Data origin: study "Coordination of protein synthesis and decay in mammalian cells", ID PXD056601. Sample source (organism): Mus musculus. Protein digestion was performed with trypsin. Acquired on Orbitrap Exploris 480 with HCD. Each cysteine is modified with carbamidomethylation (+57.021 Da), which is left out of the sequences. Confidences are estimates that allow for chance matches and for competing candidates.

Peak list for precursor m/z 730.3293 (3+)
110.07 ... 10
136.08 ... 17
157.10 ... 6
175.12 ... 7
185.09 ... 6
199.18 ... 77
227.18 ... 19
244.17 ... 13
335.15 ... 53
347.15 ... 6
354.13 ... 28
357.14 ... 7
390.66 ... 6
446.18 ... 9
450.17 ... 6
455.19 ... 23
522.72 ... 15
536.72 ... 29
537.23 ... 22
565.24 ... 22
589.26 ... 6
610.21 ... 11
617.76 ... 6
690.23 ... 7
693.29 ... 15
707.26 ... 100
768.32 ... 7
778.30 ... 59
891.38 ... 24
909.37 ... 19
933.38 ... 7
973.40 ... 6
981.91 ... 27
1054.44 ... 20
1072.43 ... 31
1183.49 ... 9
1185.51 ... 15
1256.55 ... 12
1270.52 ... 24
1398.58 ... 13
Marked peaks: 175.12 [y1 +R] | 335.15 [y2 +C] | 450.17 [y3 +D] | 610.21 [y4 +C] | 707.26 [y5 +P] | 354.13 [y5 2+] | 778.30 [y6 +A] | 891.38 [y7 +I] | 1054.44 [y8 +Y] | 1183.49 [y9 +E] | 1270.52 [y10 +S] | 1398.58 [y11 +Q] | 768.32 [y12 2+ +H] | 933.38 [y16 2+] | 981.91 [y17 2+ +P] | 227.18 [b2 +II] | 690.23 [y5-NH3] | 973.40 [y17-NH3 2+] | 199.18 [a2] | 157.10 [int. PS-CO] | 185.09 [int. PS] | 357.14 [int. PSGD] | 565.24 [int. PSGDAH] | 110.07 [H immonium] | 136.08 [Y immonium]
Hits: {"IIPSGDAHQSEYIAPCDCR": "firm, 99%"}
Modified residues: only the fixed ones
Chemical formula: C91H141N27O32S2
Bonds covered: 14 of 18
From protein: Xaa-Pro aminopeptidase 1 (Xpnpep1, Q6P1B1)
Species: Mus musculus
Cleavage: one end was not made by the enzyme
Order not fixed by the main ion series: S4-A7